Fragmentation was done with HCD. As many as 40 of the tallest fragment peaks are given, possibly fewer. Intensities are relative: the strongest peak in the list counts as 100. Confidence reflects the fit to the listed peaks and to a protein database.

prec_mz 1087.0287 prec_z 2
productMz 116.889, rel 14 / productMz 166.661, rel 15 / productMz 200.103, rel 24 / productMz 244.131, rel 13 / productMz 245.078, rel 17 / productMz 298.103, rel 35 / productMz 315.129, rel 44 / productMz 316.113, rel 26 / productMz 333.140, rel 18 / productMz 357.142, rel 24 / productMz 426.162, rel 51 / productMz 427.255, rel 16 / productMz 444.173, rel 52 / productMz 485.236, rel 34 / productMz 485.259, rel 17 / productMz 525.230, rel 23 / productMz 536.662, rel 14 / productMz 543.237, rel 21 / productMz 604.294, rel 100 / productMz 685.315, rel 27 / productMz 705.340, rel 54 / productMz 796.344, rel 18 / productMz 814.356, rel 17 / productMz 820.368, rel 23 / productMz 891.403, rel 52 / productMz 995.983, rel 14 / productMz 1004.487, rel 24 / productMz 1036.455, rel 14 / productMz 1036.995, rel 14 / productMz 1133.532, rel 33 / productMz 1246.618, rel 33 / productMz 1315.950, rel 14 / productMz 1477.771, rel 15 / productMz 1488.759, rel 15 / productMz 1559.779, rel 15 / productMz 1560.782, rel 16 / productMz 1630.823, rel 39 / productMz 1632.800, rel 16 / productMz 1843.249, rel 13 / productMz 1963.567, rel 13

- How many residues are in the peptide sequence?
  Residue count: 21.

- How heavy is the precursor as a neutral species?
  2172.043 Da, found by subtracting 1.00728 from the m/z and multiplying the difference by 2.

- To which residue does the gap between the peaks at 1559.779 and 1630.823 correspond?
  The step is 71.044; alanine (A) has residue mass 71.037 and matches it.

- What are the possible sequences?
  {"EDAQVAAEILEIADTPSGDKT": "confident, 99%"}

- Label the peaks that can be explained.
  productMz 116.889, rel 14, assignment unknown / productMz 166.661, rel 15, assignment unknown / productMz 200.103, rel 24, assignment AQ internal / productMz 244.131, rel 13, assignment DK internal / productMz 245.078, rel 17, assignment b2 / productMz 298.103, rel 35, assignment b3-H2O / productMz 315.129, rel 44, assignment DAQ internal / productMz 316.113, rel 26, assignment b3 / productMz 333.140, rel 18, assignment unknown / productMz 357.142, rel 24, assignment PSGD internal / productMz 426.162, rel 51, assignment b4-H2O / productMz 427.255, rel 16, assignment AEIL internal / productMz 444.173, rel 52, assignment b4 / productMz 485.236, rel 34, assignment PSGDK internal / productMz 485.259, rel 17, assignment EILE internal / productMz 525.230, rel 23, assignment b5-H2O / productMz 536.662, rel 14, assignment unknown / productMz 543.237, rel 21, assignment b5 / productMz 604.294, rel 100, assignment y6 / productMz 685.315, rel 27, assignment b7 / productMz 705.340, rel 54, assignment y7 / productMz 796.344, rel 18, assignment b8-H2O / productMz 814.356, rel 17, assignment b8 / productMz 820.368, rel 23, assignment y8 / productMz 891.403, rel 52, assignment y9 / productMz 995.983, rel 14, assignment unknown / productMz 1004.487, rel 24, assignment y10 / productMz 1036.455, rel 14, assignment unknown / productMz 1036.995, rel 14, assignment unknown / productMz 1133.532, rel 33, assignment y11 / productMz 1246.618, rel 33, assignment y12 / productMz 1315.950, rel 14, assignment unknown / productMz 1477.771, rel 15, assignment unknown / productMz 1488.759, rel 15, assignment unknown / productMz 1559.779, rel 15, assignment y15 / productMz 1560.782, rel 16, assignment y15 M+1 / productMz 1630.823, rel 39, assignment y16 / productMz 1632.800, rel 16, assignment unknown / productMz 1843.249, rel 13, assignment unknown / productMz 1963.567, rel 13, assignment unknown

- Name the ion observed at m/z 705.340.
  For m/z 705.340, the assignment is y7: the last 7 residues (TPSGDKT), charge 1+.

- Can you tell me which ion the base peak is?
  Identity of m/z 604.294: y6 - the last 6 residues (PSGDKT), charge 1+.